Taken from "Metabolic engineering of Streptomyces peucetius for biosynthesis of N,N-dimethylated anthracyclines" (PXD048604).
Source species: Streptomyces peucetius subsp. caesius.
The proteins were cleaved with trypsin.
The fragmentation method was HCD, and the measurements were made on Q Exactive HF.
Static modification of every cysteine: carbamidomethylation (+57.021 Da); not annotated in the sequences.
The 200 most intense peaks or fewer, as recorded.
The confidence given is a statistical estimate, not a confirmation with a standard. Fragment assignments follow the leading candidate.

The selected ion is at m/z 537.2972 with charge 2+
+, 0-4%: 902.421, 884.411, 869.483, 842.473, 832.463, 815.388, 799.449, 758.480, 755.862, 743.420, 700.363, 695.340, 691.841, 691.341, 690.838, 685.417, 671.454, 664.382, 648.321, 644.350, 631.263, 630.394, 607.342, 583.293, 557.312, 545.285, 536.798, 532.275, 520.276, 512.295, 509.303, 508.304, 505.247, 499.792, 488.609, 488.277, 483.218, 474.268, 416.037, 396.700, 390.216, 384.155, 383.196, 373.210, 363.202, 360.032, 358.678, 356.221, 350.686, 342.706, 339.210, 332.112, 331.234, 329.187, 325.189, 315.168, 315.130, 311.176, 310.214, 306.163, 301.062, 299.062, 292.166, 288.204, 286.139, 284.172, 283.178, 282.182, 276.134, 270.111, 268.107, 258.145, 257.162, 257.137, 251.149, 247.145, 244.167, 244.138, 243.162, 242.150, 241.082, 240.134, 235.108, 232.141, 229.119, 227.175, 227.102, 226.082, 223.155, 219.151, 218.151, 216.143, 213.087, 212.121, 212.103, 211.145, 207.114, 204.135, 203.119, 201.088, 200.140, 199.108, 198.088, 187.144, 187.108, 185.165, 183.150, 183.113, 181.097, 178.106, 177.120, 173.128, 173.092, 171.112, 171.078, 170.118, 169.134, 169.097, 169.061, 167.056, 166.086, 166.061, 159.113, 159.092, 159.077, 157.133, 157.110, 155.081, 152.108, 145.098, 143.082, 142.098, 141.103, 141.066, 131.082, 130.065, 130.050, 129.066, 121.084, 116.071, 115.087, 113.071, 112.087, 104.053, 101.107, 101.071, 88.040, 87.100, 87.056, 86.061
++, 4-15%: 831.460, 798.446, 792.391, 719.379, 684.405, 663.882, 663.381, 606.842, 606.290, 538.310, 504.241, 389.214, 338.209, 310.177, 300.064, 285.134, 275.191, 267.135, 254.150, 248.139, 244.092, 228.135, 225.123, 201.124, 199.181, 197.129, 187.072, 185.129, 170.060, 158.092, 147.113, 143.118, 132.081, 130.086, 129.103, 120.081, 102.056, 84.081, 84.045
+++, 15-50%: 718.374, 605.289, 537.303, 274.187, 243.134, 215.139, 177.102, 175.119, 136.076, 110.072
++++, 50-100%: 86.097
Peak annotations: y1 +R at 175.119, y2 +V at 274.187, y3 +D at 389.214, y4 +D at 504.241, y5 +T at 605.289, y6 +L at 718.374, y7 +L at 831.460, b2 +EL at 243.134, b3 +L at 356.221, y1-18 at 157.110, y1-17 at 158.092, y2-17 at 257.162, y6-18 at 700.363, y6-18^2 at 350.686, b2-18 at 225.123, b3-18 at 338.209, a1 at 102.056, a2 at 215.139, internal LL-28 at 199.181, internal LL at 227.175, internal TDD at 332.112, immonium E-18 at 84.045, immonium L/I at 86.097, immonium D at 88.040, immonium R-17 at 112.087, immonium L/I isotope at 87.100, a2 isotope at 216.143, b2 isotope at 244.138, y2 isotope at 275.191, b3-18 isotope at 339.210, y3 isotope at 390.216, y4 isotope at 505.247, y5 isotope at 606.290, y6 isotope at 719.379, y7 isotope at 832.463
Assignment: ELLLTDDVR [almost certain, 99%]
PTMs: none
Molecular formula: C46H80N12O17
Matched intensity: 41%
Bonds covered: 7 of 8
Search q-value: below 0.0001